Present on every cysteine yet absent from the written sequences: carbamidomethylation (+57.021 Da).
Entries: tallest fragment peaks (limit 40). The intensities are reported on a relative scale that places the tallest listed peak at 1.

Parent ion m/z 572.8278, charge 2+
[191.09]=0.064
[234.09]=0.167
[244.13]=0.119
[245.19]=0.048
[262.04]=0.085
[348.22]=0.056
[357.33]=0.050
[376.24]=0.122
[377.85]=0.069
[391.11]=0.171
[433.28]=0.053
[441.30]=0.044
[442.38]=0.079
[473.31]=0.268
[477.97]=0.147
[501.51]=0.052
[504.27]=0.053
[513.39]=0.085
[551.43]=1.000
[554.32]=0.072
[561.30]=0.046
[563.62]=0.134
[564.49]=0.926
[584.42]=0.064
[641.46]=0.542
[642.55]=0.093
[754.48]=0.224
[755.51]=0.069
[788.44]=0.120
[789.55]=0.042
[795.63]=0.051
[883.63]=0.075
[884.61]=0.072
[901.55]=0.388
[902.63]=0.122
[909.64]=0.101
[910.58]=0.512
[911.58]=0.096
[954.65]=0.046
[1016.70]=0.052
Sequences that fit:
1. (+43.01)-FAELGARIPK 90%
Modified residues: carbamylation on the N-terminus | Elemental formula: C52H85N15O14 | Monoisotopic mass: 1143.6400 Da | Precursor mass error: +0.9 ppm | Backbone bonds with an ion: 8 of 9 | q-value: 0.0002 | Organism: Bacillus subtilis | Precursor neutral mass: 1143.641 Da | Order not shown by the fragments: P9-K10
Fragment assignments: 191.09 [b1]; 234.09 [a2]; 244.13 [b2-H2O or y2]; 262.04 [b2]; 357.33 [y3]; 377.85 [y7^2]; 391.11 [b3]; 433.28 [y8-H2O^2]; 477.97 [y9^2]; 504.27 [b4]; 513.39 [y4]; 561.30 [b5]; 563.62 [precursor-H2O^2]; 584.42 [y5]; 641.46 [y6]; 642.55 [y6 M+1]; 754.48 [y7]; 755.51 [y7 M+1]; 788.44 [b7]; 789.55 [b7 M+1]; 901.55 [b8]; 902.63 [b8 M+1]; 954.65 [y9]

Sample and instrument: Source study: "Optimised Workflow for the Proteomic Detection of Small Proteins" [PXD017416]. The sample derives from Bacillus subtilis subsp. subtilis str. 168. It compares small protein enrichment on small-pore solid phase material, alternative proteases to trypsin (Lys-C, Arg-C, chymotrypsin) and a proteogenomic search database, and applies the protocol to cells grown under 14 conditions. The sample: strain: 168 trp+; material: cells; extract: Lys-C digest; method: LTQ Orbitrap Elite, CID. The peptides come from proteins digested with trypsin. Fragmentation type: CID. Fragment m/z values are accurate only to about 0.5.